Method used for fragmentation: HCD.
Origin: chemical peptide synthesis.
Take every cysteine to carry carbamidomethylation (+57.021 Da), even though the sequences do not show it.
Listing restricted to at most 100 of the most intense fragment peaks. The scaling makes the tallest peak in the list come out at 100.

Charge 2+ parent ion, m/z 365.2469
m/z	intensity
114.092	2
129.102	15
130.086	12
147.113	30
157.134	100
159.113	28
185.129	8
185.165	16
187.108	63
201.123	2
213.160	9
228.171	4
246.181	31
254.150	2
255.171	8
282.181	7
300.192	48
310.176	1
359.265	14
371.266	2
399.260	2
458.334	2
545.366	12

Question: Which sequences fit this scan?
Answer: AISVLVK
Match confidence: 0.99

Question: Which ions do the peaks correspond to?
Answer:
m/z 129.102: y1-H2O
m/z 130.086: y1-NH3
m/z 147.113: y1
m/z 157.134: a2
m/z 159.113: int(SV-CO)
m/z 185.129: b2
m/z 185.165: int(VL-CO)
m/z 187.108: int(SV)
m/z 201.123: int(IS)
m/z 213.160: int(VL)
m/z 228.171: y2-H2O
m/z 246.181: y2
m/z 254.150: b3-H2O
m/z 282.181: int(ISV-H2O)
m/z 300.192: int(ISV)
m/z 359.265: y3
m/z 399.260: int(SVLV)
m/z 458.334: y4
m/z 545.366: y5

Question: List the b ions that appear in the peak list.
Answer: b2.